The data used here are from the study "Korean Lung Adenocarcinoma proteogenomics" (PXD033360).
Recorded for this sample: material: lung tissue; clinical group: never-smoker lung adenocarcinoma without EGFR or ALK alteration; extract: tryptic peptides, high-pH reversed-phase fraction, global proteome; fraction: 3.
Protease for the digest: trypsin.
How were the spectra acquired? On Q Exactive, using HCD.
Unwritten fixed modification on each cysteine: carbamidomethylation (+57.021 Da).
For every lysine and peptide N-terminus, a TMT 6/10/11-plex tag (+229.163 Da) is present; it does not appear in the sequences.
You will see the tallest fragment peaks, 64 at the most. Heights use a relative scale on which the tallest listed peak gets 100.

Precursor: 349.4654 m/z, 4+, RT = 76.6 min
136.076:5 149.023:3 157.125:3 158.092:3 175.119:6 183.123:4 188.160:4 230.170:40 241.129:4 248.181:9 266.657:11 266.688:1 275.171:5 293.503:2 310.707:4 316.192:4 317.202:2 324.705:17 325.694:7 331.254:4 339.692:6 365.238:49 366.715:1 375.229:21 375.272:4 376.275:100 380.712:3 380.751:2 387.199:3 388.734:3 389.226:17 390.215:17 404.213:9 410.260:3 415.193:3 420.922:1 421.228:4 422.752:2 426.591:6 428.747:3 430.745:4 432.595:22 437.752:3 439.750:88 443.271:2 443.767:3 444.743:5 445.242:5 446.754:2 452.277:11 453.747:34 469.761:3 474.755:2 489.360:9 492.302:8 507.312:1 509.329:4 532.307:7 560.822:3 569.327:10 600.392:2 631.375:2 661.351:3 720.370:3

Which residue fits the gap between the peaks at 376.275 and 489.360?
For a gap of 113.085, the match is leucine or isoleucine (L/I), with residue mass 113.084.

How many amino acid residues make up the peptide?
Peptide length = 7 residues.

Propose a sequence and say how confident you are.
VYREELK
Confidence: 95%

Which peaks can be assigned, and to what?
y1 (376.275), whole tag (230.170), b5²⁺ (453.747), b4²⁺ (389.226), b3²⁺ (324.705), y5²⁺ (452.277), y2 (489.360), b2 (492.302), b5-H2O²⁺ iso1 (445.242), b5-H2O²⁺ (444.743), imm Y (136.076), b3-NH3²⁺ (316.192), internal-REE (415.193), y5-NH3²⁺ (443.767), b4-NH3²⁺ (380.712), b3-NH3 (631.375), y3-H2O (600.392), y5-H2O²⁺ (443.271)

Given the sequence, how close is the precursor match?
The calculated m/z comes out at 349.4657, for an error of -0.7 ppm.